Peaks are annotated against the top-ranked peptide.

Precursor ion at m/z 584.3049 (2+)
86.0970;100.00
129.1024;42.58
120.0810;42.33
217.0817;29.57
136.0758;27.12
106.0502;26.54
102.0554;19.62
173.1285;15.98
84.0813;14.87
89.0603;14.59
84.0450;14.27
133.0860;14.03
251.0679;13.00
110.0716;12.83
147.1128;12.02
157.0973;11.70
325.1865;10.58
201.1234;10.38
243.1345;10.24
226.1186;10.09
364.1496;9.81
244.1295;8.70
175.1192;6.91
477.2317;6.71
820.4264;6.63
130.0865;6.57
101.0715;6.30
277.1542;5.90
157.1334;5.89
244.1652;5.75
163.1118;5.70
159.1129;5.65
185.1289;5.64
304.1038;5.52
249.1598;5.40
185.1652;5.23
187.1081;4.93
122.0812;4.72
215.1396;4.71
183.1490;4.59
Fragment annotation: imm(K-NH3) 84.0813, imm(L/I) 86.0970, imm(F) 120.0810, y1-H2O 129.1024, y1-NH3 130.0865, y1 147.1128, a2 173.1285, y2-NH3 187.1081, b2 201.1234, y8 820.4264
Ranking:
- SLFGMLDVTGK (0.90)
Modified residues: none; Molecular formula: C52H86N12O16S; Error: -4.5 ppm; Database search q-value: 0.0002; Source protein: EF-hand domain-containing protein (pdam_00007521, A0A3M6TGI6); Protein positions: 68-78

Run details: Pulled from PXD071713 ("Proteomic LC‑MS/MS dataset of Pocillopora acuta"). This one is from Pocillopora acuta. The study asks which coral proteins change at the onset of metamorphosis, from swimming planula to the metamorphosis-committed settler (stage 4). Pools of larvae from distinct brooding Pocillopora acuta parent colonies were sampled at both stages to consider maternal carry-over effects. Proteins were digested with trypsin. Mass spectrometer: Q Exactive HF. Fragmentation method: HCD.